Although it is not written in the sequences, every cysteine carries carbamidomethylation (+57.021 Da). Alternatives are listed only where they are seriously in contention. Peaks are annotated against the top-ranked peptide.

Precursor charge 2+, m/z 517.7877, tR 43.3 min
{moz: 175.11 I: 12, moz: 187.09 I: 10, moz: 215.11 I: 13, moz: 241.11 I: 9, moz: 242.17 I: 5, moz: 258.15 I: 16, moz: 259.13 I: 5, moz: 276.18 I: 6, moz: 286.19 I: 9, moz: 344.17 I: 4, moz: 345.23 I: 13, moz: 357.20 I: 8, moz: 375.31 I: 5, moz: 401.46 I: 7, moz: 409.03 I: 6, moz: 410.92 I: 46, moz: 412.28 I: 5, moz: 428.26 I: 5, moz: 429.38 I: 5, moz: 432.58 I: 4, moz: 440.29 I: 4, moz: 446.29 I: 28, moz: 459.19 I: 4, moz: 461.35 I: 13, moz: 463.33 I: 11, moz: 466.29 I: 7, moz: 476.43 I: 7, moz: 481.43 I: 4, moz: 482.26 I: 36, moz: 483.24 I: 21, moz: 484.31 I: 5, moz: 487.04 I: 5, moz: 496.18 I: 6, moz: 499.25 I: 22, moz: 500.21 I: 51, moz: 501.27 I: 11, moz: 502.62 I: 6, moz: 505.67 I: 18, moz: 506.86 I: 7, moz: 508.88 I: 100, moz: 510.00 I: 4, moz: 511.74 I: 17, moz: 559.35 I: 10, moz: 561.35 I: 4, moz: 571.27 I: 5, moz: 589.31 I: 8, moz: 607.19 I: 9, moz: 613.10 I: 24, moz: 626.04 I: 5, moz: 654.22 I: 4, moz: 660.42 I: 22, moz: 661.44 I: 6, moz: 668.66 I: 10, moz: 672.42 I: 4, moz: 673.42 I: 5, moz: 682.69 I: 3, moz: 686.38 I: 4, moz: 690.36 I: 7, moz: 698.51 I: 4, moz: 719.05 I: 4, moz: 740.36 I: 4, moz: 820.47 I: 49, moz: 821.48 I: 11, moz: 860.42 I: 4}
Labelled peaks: 175.11 (y1+) | 345.23 (y3+) | 446.29 (y4+) | 559.35 (y5+) | 660.42 (y6+) | 820.47 (y7+) | 410.92 (y7++) | 461.35 (y8++) | 215.11 (b2+) | 375.31 (b3+) | 589.31 (b5+) | 690.36 (b6+) | 860.42 (b8+) | 428.26 (y4-H2O+) | 357.20 (b3-H2O+) | 571.27 (b5-H2O+) | 672.42 (b6-H2O+) | 187.09 (a2+) | 561.35 (a5+) | 508.88 (p-H2O++) | 661.44 (y6+ 13C) | 821.48 (y7+ 13C)
Best candidate: LTCTLTGLR
Confidence in the match: 99%
Monoisotopic mass: 1033.5590 Da
Precursor error: +1.8 ppm
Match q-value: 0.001
Observed mass: 1033.561 Da
Specificity: one end was not made by the enzyme

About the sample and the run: Sampled organism(s): Homo sapiens. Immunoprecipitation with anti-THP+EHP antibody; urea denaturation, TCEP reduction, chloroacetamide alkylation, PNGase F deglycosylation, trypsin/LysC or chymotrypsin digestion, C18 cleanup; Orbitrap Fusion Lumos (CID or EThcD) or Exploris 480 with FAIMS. Experimental condition: method: Orbitrap Fusion Lumos, trypsin digest, CID. For digestion, trypsin was used. Fragmentation method: CID. Low-resolution MS/MS; allow 0.5 m/z on fragment masses.